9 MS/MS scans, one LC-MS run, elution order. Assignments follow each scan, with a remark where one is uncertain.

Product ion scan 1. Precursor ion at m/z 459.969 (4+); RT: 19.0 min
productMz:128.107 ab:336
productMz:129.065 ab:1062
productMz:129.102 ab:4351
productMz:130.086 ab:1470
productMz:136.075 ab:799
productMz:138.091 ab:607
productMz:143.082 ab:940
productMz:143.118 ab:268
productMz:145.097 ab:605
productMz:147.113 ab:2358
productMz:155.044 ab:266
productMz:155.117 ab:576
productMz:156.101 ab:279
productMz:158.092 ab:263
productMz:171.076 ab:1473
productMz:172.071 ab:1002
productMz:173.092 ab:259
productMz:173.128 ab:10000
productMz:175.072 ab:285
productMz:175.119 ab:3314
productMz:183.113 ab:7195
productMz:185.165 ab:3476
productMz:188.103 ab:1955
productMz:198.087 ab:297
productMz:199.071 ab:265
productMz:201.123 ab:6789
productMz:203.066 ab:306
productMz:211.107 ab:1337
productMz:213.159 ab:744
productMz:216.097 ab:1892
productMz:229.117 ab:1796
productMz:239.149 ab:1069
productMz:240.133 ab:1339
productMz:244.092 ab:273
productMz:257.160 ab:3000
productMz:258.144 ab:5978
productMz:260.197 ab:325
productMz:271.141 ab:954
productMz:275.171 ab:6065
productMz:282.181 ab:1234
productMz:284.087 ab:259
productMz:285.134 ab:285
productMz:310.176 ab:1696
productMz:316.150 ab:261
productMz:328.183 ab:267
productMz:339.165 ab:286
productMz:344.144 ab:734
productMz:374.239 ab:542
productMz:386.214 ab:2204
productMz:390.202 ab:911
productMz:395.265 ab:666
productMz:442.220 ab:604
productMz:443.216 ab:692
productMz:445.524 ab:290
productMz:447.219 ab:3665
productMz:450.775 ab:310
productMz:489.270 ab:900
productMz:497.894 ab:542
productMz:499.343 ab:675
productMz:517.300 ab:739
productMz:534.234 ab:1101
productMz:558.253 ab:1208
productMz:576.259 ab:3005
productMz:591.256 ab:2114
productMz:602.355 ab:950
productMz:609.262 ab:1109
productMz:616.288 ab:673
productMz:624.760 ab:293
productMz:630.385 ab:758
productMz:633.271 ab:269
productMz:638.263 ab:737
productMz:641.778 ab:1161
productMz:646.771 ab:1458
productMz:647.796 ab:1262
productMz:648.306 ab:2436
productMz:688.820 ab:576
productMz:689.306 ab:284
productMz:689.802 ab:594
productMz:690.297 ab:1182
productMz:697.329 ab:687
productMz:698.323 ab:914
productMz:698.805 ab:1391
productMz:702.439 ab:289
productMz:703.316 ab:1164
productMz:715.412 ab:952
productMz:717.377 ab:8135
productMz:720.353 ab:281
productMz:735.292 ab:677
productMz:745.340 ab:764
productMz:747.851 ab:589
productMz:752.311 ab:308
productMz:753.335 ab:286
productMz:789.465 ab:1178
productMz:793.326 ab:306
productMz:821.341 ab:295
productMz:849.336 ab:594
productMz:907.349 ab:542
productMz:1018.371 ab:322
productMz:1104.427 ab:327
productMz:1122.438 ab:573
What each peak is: -
Proposed sequence: no confident match

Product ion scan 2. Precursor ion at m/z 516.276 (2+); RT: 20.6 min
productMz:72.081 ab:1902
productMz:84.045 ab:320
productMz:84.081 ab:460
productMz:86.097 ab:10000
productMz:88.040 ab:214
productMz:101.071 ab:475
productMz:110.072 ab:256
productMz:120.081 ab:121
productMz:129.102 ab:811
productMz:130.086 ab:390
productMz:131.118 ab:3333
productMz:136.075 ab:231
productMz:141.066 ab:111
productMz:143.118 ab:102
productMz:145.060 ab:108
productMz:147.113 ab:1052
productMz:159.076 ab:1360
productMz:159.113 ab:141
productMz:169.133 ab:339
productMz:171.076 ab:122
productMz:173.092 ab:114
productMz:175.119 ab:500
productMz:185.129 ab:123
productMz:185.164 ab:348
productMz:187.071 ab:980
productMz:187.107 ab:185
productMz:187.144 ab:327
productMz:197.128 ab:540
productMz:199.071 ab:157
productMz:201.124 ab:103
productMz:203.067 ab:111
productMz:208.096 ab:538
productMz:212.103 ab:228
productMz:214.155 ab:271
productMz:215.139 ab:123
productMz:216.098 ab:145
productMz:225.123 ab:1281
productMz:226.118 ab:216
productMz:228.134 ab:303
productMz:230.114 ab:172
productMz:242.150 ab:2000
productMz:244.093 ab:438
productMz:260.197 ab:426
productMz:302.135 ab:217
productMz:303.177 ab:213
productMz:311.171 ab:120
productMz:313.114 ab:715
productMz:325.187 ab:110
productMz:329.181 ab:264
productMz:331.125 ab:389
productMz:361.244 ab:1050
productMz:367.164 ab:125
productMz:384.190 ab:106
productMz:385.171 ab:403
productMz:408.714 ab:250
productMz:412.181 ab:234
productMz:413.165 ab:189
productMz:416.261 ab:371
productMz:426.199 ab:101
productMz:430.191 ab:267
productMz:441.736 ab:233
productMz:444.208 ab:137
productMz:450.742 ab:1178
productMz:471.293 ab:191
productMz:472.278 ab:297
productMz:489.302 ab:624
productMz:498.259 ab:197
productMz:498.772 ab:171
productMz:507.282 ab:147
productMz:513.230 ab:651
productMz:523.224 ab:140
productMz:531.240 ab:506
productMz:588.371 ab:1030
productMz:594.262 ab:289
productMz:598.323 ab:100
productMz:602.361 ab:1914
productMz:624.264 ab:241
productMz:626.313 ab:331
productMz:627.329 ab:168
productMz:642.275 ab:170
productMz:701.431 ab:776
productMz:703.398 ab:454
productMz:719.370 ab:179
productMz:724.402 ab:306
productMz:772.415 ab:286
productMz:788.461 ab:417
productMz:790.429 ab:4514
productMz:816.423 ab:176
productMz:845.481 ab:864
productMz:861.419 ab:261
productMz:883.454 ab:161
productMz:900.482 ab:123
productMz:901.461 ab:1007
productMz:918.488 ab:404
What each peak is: 175.119: y1, 303.177: y2, 416.261: y3, 602.361: y5, 701.431: y6, 788.461: y7, 845.481: y8, 187.071: b2, 244.093: b3, 331.125: b4, 430.191: b5, 313.114: b4-18, 412.181: b5-18, 88.040: a1, 159.076: a2, 216.098: a3, 72.081: imm V, 84.045: imm Q-17, 86.097: imm L/I, 101.071: imm Q
Proposed sequence: DAGSVSVLQR (85%)
Order taken from the database: D1-A2, S6-V7

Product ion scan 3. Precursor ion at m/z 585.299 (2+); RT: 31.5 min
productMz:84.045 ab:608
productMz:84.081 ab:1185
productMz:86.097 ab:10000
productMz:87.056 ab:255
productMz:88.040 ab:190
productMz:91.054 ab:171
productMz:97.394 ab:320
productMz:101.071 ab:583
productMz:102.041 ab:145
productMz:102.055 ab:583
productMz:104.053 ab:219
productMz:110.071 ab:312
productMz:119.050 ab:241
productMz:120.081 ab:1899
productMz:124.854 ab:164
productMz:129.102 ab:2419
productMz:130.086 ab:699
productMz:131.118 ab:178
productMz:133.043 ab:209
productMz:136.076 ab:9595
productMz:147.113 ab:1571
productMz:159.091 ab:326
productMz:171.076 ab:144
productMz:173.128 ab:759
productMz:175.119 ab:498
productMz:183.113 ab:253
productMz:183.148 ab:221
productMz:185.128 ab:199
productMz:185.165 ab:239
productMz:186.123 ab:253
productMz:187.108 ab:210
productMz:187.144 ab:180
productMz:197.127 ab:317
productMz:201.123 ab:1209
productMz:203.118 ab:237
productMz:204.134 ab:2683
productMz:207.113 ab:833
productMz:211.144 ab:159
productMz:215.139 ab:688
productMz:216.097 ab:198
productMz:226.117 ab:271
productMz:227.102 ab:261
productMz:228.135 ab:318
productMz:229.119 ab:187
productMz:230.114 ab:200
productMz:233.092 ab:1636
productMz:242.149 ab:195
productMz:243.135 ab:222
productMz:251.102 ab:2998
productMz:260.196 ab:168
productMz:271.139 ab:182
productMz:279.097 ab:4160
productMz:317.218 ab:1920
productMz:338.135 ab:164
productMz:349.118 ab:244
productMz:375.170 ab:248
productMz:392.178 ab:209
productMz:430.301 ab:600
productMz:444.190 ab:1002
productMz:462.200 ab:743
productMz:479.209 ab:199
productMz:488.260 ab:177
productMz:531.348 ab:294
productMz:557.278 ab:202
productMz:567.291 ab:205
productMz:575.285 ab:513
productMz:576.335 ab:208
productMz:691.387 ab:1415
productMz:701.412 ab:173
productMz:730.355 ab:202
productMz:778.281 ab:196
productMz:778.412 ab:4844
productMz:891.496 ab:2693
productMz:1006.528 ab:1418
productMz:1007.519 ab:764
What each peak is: -
Proposed sequence: unidentified

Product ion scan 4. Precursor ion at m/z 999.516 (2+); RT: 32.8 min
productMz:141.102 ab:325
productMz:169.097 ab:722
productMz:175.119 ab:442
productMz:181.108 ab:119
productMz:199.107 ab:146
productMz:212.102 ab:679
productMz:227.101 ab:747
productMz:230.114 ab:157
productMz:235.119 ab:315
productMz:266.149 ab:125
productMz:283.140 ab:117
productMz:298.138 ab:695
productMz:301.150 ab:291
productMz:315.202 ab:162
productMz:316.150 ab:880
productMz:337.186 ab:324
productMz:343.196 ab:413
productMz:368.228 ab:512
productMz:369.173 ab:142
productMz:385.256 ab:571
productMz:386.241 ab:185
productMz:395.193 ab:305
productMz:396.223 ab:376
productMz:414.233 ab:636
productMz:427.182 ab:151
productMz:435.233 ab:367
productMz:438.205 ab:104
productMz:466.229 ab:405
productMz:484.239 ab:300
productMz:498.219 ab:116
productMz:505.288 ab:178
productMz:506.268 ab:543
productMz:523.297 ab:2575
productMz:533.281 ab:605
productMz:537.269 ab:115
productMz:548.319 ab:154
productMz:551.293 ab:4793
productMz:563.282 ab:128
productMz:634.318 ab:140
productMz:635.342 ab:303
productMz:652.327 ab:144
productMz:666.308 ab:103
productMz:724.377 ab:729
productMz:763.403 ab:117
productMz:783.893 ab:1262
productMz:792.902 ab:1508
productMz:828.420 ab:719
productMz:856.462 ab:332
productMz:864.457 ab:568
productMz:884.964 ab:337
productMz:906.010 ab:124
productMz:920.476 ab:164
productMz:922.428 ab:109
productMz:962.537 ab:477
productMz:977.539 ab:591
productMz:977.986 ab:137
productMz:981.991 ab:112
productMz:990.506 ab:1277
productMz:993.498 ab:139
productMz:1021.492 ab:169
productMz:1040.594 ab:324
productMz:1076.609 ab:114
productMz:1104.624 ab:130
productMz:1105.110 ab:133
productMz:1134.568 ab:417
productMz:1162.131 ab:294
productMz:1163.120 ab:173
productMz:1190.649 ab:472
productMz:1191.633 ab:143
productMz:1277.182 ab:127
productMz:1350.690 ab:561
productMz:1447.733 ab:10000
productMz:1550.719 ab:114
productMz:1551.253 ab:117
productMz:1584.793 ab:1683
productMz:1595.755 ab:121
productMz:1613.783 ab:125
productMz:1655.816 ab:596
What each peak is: -
Proposed sequence: not identified

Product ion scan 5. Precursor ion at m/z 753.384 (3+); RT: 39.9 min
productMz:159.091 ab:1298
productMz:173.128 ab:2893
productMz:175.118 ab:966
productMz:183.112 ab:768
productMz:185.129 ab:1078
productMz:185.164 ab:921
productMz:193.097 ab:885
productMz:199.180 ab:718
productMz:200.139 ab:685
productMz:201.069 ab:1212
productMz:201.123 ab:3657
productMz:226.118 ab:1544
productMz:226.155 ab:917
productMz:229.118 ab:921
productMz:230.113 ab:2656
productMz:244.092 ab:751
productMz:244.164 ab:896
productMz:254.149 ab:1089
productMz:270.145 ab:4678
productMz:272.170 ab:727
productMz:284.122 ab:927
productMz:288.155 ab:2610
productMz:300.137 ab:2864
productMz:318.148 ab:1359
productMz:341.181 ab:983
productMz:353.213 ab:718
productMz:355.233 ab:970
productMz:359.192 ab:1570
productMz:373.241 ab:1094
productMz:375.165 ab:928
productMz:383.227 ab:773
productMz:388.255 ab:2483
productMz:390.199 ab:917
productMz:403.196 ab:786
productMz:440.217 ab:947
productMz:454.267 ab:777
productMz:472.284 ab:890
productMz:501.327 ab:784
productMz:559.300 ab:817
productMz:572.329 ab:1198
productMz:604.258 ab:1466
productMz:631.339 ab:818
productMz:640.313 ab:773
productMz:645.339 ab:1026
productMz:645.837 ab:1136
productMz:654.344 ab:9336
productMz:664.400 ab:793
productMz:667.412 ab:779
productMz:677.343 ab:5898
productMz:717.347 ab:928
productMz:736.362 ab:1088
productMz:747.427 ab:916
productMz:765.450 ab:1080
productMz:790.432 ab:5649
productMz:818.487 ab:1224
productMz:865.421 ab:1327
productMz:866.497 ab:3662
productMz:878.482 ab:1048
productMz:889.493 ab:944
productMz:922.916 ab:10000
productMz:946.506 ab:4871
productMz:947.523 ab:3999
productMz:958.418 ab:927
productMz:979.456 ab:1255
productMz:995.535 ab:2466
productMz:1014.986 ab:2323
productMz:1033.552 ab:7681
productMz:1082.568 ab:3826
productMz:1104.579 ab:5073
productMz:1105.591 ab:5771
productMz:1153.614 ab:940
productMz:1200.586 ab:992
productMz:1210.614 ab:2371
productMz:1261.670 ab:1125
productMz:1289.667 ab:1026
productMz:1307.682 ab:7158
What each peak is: 388.255: y4, 664.400: y6, 765.450: y7, 383.227: y7^2+, 866.497: y8, 995.535: y9, 1082.568: y10, 1153.614: y11, 1210.614: y12, 1307.682: y13, 654.344: y13^2+, 318.148: b3, 1289.667: y13-18, 645.339: y13-18^2+, 645.837: y13-17^2+, 201.069: b2-18, 300.137: b3-18, 226.118: internal PGA, 355.233: internal IAAV
Proposed sequence: MSVIAGYTQPGASETTYIAAVK (99%)
Order taken from the database: M1-V3, I4-Q9, Y17-I18, A19-K22
Probably co-isolated: LSSLASGVISSIQDK, 2+, precursor 752.91. Ions: 201.123: b2, 288.155: b3, 390.199: y3, 677.343: y6, 790.432: y7, 889.493: y8, 1033.552: y10

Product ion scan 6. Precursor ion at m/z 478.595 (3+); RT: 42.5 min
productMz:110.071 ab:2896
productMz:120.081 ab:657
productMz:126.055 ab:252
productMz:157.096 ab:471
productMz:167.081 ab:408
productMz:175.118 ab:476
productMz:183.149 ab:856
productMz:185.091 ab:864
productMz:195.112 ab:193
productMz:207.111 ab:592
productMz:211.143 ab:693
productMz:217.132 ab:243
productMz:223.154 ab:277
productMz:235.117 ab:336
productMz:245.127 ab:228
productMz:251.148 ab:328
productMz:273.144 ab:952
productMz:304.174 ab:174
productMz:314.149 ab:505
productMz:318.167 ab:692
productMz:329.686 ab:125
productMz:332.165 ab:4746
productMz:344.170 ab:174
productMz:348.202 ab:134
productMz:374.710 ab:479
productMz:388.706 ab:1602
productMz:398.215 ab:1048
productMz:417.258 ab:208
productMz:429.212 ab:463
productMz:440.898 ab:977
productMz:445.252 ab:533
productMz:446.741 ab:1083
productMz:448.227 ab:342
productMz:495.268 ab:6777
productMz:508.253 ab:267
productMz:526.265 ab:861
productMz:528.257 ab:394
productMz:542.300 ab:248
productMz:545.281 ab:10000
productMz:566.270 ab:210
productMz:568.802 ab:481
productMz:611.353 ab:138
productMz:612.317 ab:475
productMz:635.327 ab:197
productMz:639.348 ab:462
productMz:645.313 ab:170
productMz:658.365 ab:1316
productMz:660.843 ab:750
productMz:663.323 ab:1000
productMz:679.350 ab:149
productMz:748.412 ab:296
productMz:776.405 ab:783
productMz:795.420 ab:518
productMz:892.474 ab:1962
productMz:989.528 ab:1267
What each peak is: -
Proposed sequence: unassigned

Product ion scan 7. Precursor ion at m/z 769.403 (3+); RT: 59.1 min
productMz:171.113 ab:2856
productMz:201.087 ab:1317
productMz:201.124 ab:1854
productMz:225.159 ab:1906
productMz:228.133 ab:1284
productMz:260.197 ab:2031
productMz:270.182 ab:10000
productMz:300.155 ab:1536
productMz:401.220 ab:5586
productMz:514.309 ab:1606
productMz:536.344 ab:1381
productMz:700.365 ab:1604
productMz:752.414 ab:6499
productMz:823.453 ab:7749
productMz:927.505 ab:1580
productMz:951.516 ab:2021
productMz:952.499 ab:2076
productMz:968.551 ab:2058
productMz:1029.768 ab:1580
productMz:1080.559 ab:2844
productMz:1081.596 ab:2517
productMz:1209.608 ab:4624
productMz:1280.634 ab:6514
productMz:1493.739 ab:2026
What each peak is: -
Proposed sequence: not identified

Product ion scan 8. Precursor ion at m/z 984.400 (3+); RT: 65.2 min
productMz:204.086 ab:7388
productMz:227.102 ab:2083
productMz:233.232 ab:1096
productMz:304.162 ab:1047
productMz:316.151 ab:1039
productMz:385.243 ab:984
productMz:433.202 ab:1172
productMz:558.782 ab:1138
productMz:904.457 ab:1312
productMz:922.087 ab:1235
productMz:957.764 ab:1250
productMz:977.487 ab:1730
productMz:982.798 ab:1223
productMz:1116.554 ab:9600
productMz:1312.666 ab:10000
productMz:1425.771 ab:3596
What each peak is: -
Proposed sequence: unassigned

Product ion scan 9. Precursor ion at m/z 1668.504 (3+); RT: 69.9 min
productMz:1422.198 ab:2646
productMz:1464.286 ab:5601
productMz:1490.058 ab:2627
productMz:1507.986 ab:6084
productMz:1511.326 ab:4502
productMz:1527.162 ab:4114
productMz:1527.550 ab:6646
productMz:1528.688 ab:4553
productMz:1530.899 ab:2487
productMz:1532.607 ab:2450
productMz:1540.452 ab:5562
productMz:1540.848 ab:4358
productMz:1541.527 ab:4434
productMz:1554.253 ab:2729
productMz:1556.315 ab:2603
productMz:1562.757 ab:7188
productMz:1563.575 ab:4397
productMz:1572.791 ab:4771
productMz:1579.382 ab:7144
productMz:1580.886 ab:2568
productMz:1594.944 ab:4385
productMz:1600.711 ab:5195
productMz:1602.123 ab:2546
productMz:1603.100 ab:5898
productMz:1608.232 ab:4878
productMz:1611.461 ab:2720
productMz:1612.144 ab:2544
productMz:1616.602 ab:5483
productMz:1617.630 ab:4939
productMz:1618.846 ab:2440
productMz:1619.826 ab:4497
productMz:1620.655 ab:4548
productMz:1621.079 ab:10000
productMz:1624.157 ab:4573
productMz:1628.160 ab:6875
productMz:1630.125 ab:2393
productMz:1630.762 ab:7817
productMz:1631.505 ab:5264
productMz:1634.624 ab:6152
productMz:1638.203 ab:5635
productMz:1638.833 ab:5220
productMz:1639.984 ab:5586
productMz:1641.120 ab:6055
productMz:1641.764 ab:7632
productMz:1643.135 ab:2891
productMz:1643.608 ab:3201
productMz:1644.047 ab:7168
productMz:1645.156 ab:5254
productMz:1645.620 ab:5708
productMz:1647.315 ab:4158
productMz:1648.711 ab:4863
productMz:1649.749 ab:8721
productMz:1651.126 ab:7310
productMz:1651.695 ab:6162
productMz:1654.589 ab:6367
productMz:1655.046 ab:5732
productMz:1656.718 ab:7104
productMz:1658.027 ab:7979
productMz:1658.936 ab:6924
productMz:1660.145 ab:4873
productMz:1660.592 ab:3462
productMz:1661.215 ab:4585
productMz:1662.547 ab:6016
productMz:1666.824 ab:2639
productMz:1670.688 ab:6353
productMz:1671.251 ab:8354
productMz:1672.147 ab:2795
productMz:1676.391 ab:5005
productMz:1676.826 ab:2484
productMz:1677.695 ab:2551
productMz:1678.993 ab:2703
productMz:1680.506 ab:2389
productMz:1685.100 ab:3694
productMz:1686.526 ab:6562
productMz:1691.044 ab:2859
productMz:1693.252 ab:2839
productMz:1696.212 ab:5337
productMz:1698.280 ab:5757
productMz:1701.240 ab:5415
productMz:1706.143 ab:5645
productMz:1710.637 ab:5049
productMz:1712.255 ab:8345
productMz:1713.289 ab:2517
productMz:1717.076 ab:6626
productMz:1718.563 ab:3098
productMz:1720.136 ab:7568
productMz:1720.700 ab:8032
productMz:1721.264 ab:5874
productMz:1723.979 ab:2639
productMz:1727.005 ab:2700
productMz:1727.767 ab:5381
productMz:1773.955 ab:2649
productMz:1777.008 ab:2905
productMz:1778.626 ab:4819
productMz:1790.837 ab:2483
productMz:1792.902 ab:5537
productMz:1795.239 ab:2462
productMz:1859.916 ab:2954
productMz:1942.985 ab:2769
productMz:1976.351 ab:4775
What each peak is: -
Proposed sequence: no confident match

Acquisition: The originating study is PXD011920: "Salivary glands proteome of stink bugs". Sample details: material: salivary glands (mature females); extract: soluble protein, trypsin digest. Proteins were proteolysed with trypsin. Source instrument: Q Exactive Plus.